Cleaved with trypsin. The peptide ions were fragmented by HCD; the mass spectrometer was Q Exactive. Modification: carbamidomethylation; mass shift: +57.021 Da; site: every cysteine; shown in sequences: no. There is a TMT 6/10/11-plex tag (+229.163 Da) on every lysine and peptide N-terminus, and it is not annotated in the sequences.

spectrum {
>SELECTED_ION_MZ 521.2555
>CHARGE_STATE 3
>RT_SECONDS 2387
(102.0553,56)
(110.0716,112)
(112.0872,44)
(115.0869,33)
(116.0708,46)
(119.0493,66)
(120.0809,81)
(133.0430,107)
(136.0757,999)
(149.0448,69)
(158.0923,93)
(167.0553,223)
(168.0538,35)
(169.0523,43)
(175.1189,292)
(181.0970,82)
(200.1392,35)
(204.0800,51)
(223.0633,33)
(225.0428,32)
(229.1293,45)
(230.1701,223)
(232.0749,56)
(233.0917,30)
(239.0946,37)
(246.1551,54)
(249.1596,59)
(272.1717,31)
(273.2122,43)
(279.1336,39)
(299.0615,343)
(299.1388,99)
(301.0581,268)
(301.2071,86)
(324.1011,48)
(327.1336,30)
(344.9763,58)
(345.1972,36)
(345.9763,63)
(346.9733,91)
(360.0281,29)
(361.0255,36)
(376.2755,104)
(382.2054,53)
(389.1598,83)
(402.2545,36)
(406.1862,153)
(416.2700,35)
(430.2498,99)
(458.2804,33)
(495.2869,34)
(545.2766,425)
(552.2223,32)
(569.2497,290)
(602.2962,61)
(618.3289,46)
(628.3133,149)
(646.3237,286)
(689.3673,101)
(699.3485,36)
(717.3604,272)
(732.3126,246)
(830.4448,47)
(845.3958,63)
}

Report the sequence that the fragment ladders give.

Precursor (3+) at m/z 521.2555: neutral mass 1560.745 Da.

Series: y; read from: C-terminus; start: water plus a proton (19.018):
y1 175.1189: +156.1011 = R
y2 246.1551: +71.0362 = A
y3 406.1862: +160.0311 = C(+57.02)
y4 569.2497: +163.0635 = Y
y5 732.3126: +163.0629 = Y
y6 845.3958: +113.0832 = L/I
The whole peptide (MH+) lies 716.36 above the last y ion, matching residues not identified by this step

b ions: N-terminus first, starting mass one proton (1.007):
b1 301.2071: +300.1998 = A with the terminal +229.16
b2 430.2498: +129.0427 = E
b3 545.2766: +115.0268 = D
b4 646.3237: +101.0471 = T
b5 717.3604: +71.0367 = A
b6 830.4448: +113.0844 = L/I

Result: AEDTAIYYCAR, 1560.745 Da (calculated). Caveat: nothing in these steps tells L from I.

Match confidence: 99%
Peak assignments:
136.0757 → immonium Y
545.2766 → b3
175.1189 → y1
569.2497 → y4
646.3237 → b4
717.3604 → b5
732.3126 → y5
230.1701 → intact tag
406.1862 → y3
628.3133 → b4-H2O
133.0430 → immonium C(cam)
689.3673 → a5
299.1388 → int YY-CO
430.2498 → b2
158.0923 → y1-NH3
301.2071 → b1
389.1598 → y3-NH3
845.3958 → y6
102.0553 → immonium E
232.0749 → int CA
246.1551 → y2
204.0800 → int CA-CO
324.1011 → int YC
830.4448 → b6
618.3289 → a4
229.1293 → y2-NH3
112.0872 → immonium R-NH3
273.2122 → a1
699.3485 → b5-H2O
402.2545 → a2
552.2223 → y4-NH3
327.1336 → int YY